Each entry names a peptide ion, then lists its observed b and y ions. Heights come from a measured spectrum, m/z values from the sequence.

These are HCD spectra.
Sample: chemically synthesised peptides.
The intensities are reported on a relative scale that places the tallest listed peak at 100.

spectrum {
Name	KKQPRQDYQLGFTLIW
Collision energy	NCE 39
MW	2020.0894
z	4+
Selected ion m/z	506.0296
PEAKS
129.1022; 43 b2 2+
205.0972; 100 y1
257.1972; 7 b2
318.1812; 13 y2
385.2558; 7 b3
391.5439; 2 b9 3+
441.2512; 14 b7 2+
522.7829; 19 b8 2+
530.9511; 3 b13 3+
532.3130; 4 y4
586.8122; 52 b9 2+
643.3542; 28 b10 2+
671.8649; 52 b11 2+
736.4028; 3 y6
745.3992; 25 b12 2+
770.4014; 2 y12 2+
795.9230; 17 b13 2+
852.4650; 4 b14 2+
881.4952; 8 b7
1044.5585; 5 b8
1172.6171; 6 b9
1285.7012; 2 b10
1342.7227; 2 b11
}

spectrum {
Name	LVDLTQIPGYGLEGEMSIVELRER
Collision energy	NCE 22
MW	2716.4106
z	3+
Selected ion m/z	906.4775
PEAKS
175.1190; 1 y1
213.1598; 4 b2
287.1770; 1 y4 2+
328.1867; 11 b3
401.2325; 1 y6 2+
441.2708; 6 b4
542.3184; 6 b5
573.3467; 1 y4
659.8428; 1 y11 2+
670.3770; 11 b6
724.3641; 1 y12 2+
780.9061; 1 y13 2+
783.4611; 21 b7
809.4169; 3 y14 2+
880.5139; 1 b8
890.9485; 1 y15 2+
919.4593; 2 y16 2+
967.9857; 100 y17 2+
1024.5277; 17 y18 2+
1088.5570; 12 y19 2+
1100.5986; 1 b10
1139.0808; 13 y20 2+
1195.6228; 2 y21 2+
1253.1364; 6 y22 2+
}

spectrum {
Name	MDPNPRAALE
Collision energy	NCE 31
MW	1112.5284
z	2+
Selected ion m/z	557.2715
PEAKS
148.0604; 19 y1
247.0747; 21 b2
261.1445; 9 y2
328.6899; 1 y6 2+
332.1816; 1 y3
344.1275; 1 b3
385.7114; 1 y7 2+
403.2187; 1 y4
427.2029; 1 b8 2+
434.2378; 100 y8 2+
458.1704; 1 b4
483.7449; 1 b9 2+
491.7513; 2 y9 2+
559.3198; 2 y5
656.3726; 88 y6
711.3243; 1 b6
770.4155; 20 y7
853.3985; 4 b8
867.4683; 65 y8
966.4825; 3 b9
982.4952; 6 y9
}

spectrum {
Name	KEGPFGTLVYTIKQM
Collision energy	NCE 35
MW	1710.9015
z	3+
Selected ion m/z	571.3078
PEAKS
136.0755; 100 imm Y
150.0583; 26 y1
258.1448; 3 b2
260.1516; 1 y4 2+
278.1169; 29 y2
308.6581; 1 b6 2+
310.6754; 4 y5 2+
315.1663; 4 b3
359.1819; 9 b7 2+
392.2071; 9 y6 2+
406.2119; 75 y3
412.2191; 3 b4
415.7240; 4 b8 2+
465.2582; 3 b9 2+
498.2834; 2 y8 2+
519.2960; 33 y4
559.2875; 9 b5
597.3137; 2 b11 2+
620.3436; 43 y5
717.3566; 51 b7
781.9325; 4 b14 2+
783.4069; 51 y6
830.4407; 74 b8
882.4753; 8 y7
929.5091; 32 b9
995.5594; 1 y8
1092.5724; 4 b10
1193.6201; 2 b11
1306.7042; 2 b12
}

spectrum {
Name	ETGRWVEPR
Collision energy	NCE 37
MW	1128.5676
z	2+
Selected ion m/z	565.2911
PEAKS
175.1190; 21 y1
231.0975; 1 b2
272.1717; 100 y2
343.6847; 1 y5 2+
365.1876; 1 b6 2+
401.2143; 4 y3
421.7352; 1 y6 2+
444.2201; 9 b4
450.2459; 1 y7 2+
500.2827; 7 y4
500.7698; 9 y8 2+
630.2994; 3 b5
686.3621; 14 y5
729.3679; 11 b6
858.4105; 35 b7
955.4632; 1 b8
}

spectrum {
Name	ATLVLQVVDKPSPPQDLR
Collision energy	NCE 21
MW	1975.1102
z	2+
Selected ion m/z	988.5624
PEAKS
175.1190; 10 y1
286.1761; 4 b3
288.2030; 100 y2
385.2445; 9 b4
498.3286; 5 b5
626.3872; 8 b6
725.4556; 16 b7
739.9017; 4 y13 2+
796.4437; 4 y14 2+
824.5240; 16 b8
909.4789; 56 y8
939.5510; 40 b9
1037.5739; 72 y9
1067.6459; 9 b10
1152.6007; 11 y10
1251.6692; 16 y11
1350.7375; 8 y12
1688.9218; 34 b16
1690.9486; 11 y15
}

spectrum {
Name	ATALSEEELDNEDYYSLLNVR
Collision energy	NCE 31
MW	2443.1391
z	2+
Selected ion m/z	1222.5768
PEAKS
175.1190; 40 y1
244.1292; 27 b3
274.1874; 19 y2
388.2303; 67 y3
444.2453; 15 b5
501.3144; 61 y4
614.3984; 36 y5
701.4304; 77 y6
831.3730; 20 b8
864.4938; 64 y7
1027.5571; 58 y8
1142.5841; 48 y9
1271.6266; 33 y10
1385.6696; 79 y11
1500.6965; 100 y12
1613.7805; 61 y13
1742.8231; 44 y14
1871.8657; 17 y15
}

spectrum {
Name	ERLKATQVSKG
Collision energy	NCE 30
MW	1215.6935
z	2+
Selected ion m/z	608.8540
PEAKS
204.1343; 21 y2
291.1663; 24 y3
390.2347; 12 y4
507.2906; 12 b9 2+
544.3328; 16 y10 2+
571.3380; 100 b10 2+
827.4734; 16 b7
926.5418; 32 b8
1013.5738; 21 b9
}

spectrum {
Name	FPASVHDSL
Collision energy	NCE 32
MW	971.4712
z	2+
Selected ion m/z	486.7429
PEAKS
110.0706; 11 imm H
132.1019; 10 y1
219.1339; 9 y2
245.1284; 14 b2
320.1661; 3 b6 2+
334.1609; 3 y3
377.6796; 6 b7 2+
403.1976; 2 b4
413.2087; 100 y8 2+
421.1956; 5 b8 2+
471.2198; 34 y4
502.2660; 1 b5
570.2882; 8 y5
639.3250; 6 b6
657.3203; 25 y6
728.3574; 55 y7
754.3519; 2 b7
825.4101; 30 y8
}

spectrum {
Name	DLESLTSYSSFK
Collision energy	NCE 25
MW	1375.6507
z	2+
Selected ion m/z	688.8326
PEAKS
147.1128; 4 y1
229.1183; 76 b2
294.1812; 5 y2
358.1609; 36 b3
381.2133; 10 y3
410.1978; 1 y7 2+
445.1929; 20 b4
466.7398; 1 y8 2+
468.2453; 16 y4
558.2770; 8 b5
574.7772; 5 y10 2+
631.3086; 18 y5
631.3192; 18 y11 2+
659.3246; 7 b6
718.3406; 42 y6
746.3567; 1 b7
819.3883; 100 y7
909.4200; 1 b8
932.4724; 28 y8
996.4520; 1 b9
1019.5044; 70 y9
1148.5470; 42 y10
}

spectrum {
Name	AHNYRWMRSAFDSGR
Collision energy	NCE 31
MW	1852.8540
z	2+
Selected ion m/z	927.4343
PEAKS
175.1190; 23 y1
209.1033; 40 b2
319.1725; 100 y3
323.1462; 16 b3
434.1994; 5 y4
486.2096; 4 b4
606.7826; 3 y10 2+
642.3107; 9 b5
652.3049; 4 y6
739.3369; 7 y7
768.3517; 9 b12 2+
}

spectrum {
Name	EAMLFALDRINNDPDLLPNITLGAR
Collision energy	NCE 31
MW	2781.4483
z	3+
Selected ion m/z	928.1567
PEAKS
175.1190; 8 y1
201.0870; 18 b2
303.1775; 4 y3
332.1275; 21 b3
416.2616; 3 y4
421.2481; 14 y8 2+
445.2115; 7 b4
517.3093; 8 y5
592.2800; 3 b5
630.3933; 4 y6
640.3721; 3 y12 2+
663.3171; 3 b6
744.4363; 6 y7
752.3666; 3 b13 2+
841.4890; 100 y8
858.4065; 2 b15 2+
946.5211; 5 y17 2+
954.5731; 12 y9
1004.0345; 7 y18 2+
1047.5292; 5 b9
1067.6571; 8 y10
1096.0951; 13 y20 2+
1160.6133; 5 b10
1169.6293; 19 y21 2+
1182.6841; 3 y11
1226.1714; 7 y22 2+
1274.6561; 4 b11
1279.7368; 18 y12
1291.6917; 4 y23 2+
1388.6991; 3 b12
1503.7261; 12 b13
1715.8058; 2 b15
}

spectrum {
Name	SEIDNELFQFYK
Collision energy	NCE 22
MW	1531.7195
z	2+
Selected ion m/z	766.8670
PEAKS
147.1128; 27 y1
217.0819; 100 b2
310.1761; 38 y2
330.1660; 28 b3
445.1929; 18 b4
457.2445; 49 y3
544.7742; 2 y8 2+
559.2358; 8 b5
585.3031; 47 y4
658.8297; 64 y10 2+
688.2784; 23 b6
723.3510; 2 y11 2+
732.3715; 69 y5
801.3625; 11 b7
845.4556; 55 y6
948.4309; 7 b8
974.4982; 21 y7
1076.4895; 8 b9
1088.5411; 29 y8
1203.5681; 68 y9
1223.5579; 7 b10
1316.6521; 31 y10
1386.6212; 5 b11
}